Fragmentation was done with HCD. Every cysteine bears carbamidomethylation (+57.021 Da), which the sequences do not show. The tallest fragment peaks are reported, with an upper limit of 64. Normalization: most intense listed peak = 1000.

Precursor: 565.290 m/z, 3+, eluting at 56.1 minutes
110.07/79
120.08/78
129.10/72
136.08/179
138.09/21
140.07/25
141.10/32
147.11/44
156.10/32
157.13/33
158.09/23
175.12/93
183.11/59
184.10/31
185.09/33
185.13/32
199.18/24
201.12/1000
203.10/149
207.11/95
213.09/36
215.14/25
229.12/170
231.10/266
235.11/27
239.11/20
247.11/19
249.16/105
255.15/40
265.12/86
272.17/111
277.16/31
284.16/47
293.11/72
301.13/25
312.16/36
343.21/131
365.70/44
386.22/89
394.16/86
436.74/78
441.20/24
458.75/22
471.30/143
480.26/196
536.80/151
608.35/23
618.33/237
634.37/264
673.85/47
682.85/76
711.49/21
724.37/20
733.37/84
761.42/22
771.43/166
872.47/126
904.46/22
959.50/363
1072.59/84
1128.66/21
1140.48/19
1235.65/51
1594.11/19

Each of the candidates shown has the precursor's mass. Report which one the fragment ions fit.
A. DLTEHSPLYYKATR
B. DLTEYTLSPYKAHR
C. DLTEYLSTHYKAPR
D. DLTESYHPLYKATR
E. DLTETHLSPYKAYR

C, i.e. DLTEYLSTHYKAPR.

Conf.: very high
Fragment matches: Imm-H 110.07, Imm-Y 136.08, y1-NH3 158.09, y1 175.12, a2 201.12, int TE-CO 203.10, int TE-H2O 213.09, int LT 215.14, b2 229.12, int TE 231.10, int TH 239.11, int YL-CO 249.16, y2-NH3 255.15, int EY-CO 265.12, y2 272.17, int YL 277.16, int EY 293.11, int HY 301.13, b3-H2O 312.16, y3 343.21, y6^2+ 386.22, int TEY 394.16, y7^2+ 436.74, b4-H2O 441.20, y4 471.30, y8^2+ 480.26, y9^2+ 536.80, y10^2+ 618.33, y5 634.37, y11-H2O^2+ 673.85, y11^2+ 682.85, y12-H2O^2+ 724.37, y12^2+ 733.37, y6 771.43, y7 872.47, y8 959.50, y9 1072.59, y10 1235.65